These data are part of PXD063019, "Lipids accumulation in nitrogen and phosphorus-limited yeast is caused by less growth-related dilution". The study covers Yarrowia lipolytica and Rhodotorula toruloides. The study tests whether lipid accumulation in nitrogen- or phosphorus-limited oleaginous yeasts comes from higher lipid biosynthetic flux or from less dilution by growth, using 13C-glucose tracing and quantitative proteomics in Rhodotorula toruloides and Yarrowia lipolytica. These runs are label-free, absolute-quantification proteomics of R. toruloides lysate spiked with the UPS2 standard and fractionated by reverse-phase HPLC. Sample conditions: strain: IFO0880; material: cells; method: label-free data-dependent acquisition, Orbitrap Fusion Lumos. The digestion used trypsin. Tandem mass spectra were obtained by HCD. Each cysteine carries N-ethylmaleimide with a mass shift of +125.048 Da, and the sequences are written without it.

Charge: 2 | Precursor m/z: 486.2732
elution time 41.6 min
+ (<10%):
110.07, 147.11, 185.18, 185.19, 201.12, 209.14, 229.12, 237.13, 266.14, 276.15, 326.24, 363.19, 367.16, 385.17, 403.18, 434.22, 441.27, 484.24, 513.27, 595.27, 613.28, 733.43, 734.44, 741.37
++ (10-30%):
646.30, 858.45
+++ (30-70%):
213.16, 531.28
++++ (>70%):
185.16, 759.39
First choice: LVIDPASEK (confidence 50%); alternatively LVLDPASEK (confidence 50%)
Mass alone cannot separate the I and L versions.
Ions assigned, taking the likeliest candidate:
* 147.11 = y1
* 185.16 = a2
* 201.12 = internal ID-CO
* 213.16 = b2
* 229.12 = internal ID
* 266.14 = y5++
* 276.15 = y2
* 326.24 = b3
* 363.19 = y3
* 385.17 = internal PASE
* 434.22 = y4
* 441.27 = b4
* 513.27 = y5-H2O
* 531.28 = y5
* 646.30 = y6
* 741.37 = y7-H2O
* 759.39 = y7
* 858.45 = y8